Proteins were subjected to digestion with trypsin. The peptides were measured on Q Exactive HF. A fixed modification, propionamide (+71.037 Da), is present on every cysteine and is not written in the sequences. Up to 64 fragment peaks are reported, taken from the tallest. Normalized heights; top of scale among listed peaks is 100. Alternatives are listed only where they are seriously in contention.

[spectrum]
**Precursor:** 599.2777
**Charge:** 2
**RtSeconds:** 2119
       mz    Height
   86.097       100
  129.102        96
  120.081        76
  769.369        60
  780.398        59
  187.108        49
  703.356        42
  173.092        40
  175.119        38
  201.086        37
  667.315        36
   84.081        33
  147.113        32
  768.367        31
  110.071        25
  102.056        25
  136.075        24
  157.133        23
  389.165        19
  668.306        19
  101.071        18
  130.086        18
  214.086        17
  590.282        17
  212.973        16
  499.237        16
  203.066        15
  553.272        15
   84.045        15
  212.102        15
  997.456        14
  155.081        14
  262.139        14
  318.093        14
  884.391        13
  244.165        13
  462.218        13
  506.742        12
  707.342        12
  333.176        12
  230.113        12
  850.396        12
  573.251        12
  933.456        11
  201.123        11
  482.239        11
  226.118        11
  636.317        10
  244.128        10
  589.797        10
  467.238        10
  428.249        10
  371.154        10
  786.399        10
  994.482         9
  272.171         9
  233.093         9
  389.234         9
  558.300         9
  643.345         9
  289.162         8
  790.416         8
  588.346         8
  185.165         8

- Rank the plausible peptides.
  AEFM(ox)LQEADK
Assignment confidence: very strong, 99%

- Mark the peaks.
  84.045,imm. E-H2O
84.081,imm. K-NH3
86.097,imm. L/I
101.071,imm. Q
102.056,imm. E
120.081,imm. F
129.102,y1-H2O
130.086,y1-NH3
147.113,y1
173.092,a2
201.086,b2
244.128,y2-H2O
262.139,y2
333.176,y3
462.218,y4
467.238,y8-CH4SO²⁺
499.237,y8²⁺
573.251,y5-NH3
590.282,y5
703.356,y6
786.399,y7-CH4SO
850.396,y7
997.456,y8
Likely co-fragmented peptide: SDDVINASGYR/2 at m/z 598.78, with y1 175.119, b2 203.066, b3 318.093, y5 553.272, y6 667.315, y7 780.398